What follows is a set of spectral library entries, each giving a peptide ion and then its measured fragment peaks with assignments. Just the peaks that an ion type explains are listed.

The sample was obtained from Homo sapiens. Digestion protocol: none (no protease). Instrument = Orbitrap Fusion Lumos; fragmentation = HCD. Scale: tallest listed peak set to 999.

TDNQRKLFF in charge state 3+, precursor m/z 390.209
120.081 999 Imm-F
166.086 376 y1
189.087 82 a2
199.071 38 b2-18
217.082 57 b2
313.155 292 y2
419.729 32 b7-18^2
428.739 49 b7^2
468.259 32 y7-17^2
476.772 192 y7^2
514.237 66 internal DNQR
525.773 56 y8-17^2
527.305 104 internal NQRK
534.285 365 y8^2
545.358 36 internal RKLF
710.434 47 y5
838.497 50 y6
How sure: high, 99%

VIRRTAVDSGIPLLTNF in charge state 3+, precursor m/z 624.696
120.081 250 Imm-F
166.086 87 y1
183.149 59 internal IP-28
185.165 62 a2
187.144 30 internal LT-28
197.128 53 internal LT-18
199.180 46 internal LL-28
211.144 63 internal IP
213.159 35 b2
215.138 57 internal LT
216.098 115 internal TN
227.175 40 internal LL
263.103 105 y2-17
280.129 101 y2
364.150 75 y3-17
381.176 46 y3
456.275 302 b8^2
494.260 27 y4
528.302 105 b10^2
584.844 698 b11^2
619.023 52 prec-17^3
633.371 119 b12^2
689.912 999 b13^2
704.392 36 y6
746.454 524 b14^2
787.973 259 b15-18^2
796.977 229 b15^2
845.489 54 b16-17^2
854.000 115 b16^2
1151.653 34 b11-17
1168.676 42 b11
How sure: high, 99%

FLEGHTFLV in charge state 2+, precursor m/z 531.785
118.086 215 y1
120.081 999 Imm-F
231.170 179 y2
233.165 775 a2
243.134 74 internal LE
261.159 248 b2
324.131 74 internal EGH
425.177 89 internal EGHT
556.287 84 a5
584.283 55 b5
657.335 87 a6
667.320 164 b6-18
673.369 64 y6
685.331 392 b6
784.396 187 y7-18
802.407 323 y7
814.389 247 b7-18
832.399 483 b7
915.490 193 y8
927.473 65 b8-18
945.481 245 b8
How sure: high, 99%

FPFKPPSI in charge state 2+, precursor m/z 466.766
120.081 374 Imm-F
132.102 63 y1
185.091 13 internal PS
217.134 196 a2
219.134 34 y2
245.129 112 b2
276.171 17 internal FK
316.187 45 y3
373.224 18 internal PFK
384.227 53 y7-18^2
393.231 999 y7^2
401.219 27 b7^2
413.239 704 y4
520.291 16 b4
541.335 190 y5
654.360 24 internal PFKPPS
688.404 282 y6
785.455 126 y7
How sure: high, 99%

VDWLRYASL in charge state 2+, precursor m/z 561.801
132.102 254 y1
136.076 186 Imm-Y
159.092 444 Imm-W
187.108 237 a2
201.123 79 y2-18
215.102 242 b2
219.134 368 y2
401.183 81 b3
456.273 50 internal WLR
591.326 57 y5-18
609.336 306 y5
642.375 108 a5
670.369 133 b5
722.420 528 y6
833.431 123 b6
876.471 178 a7
890.488 51 y7-18
904.467 360 b7
908.498 999 y7
973.489 85 b8-18
991.500 199 b8
1005.509 56 y8-18
1006.518 58 y8-18 M+1
1023.524 748 y8
How sure: high, 99%

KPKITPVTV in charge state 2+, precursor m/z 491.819
118.086 147 y1
201.123 270 y2-18
219.134 979 y2
333.221 78 b6^2
382.756 191 b7^2
424.276 97 b8-18^2
433.279 268 b8^2
482.813 137 prec-18^2
483.306 68 prec-17^2
568.381 175 b5
736.509 92 a7
746.494 100 b7-18
764.504 999 b7
847.544 112 b8-18
854.536 95 y8
865.552 235 b8
How sure: high, 99%